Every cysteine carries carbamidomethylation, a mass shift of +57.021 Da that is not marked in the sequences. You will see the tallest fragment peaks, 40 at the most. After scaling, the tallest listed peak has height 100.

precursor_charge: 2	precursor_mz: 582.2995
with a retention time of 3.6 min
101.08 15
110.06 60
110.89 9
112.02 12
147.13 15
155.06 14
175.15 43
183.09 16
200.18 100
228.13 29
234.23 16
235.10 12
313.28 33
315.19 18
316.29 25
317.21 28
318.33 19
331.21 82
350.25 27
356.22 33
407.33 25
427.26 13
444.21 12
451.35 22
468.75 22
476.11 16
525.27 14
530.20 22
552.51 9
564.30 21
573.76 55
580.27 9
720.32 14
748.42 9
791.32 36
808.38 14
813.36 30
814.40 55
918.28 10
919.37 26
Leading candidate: NLQAQYDRR
Confidence: almost certain, 99%
Other candidates: none in contention
Monoisotopic mass: 1162.5843 Da
Explained intensity: 46%
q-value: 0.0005
Assigned peaks:
y1	175.15
a2	200.18
b2	228.13
y2-H2O	313.28
y2	331.21
b3	356.22
b4	427.26
y7(2+)	468.75
y8(2+)	525.27
p-H2O(2+)	573.76
y5-NH3	720.32
y6	808.38
y7-NH3	919.37

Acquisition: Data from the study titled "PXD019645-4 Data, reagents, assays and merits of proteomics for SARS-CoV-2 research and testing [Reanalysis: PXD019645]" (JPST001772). The enzyme used for digestion was trypsin. The spectra were recorded on Orbitrap Fusion Lumos. Fragment m/z values are accurate only to about 0.5.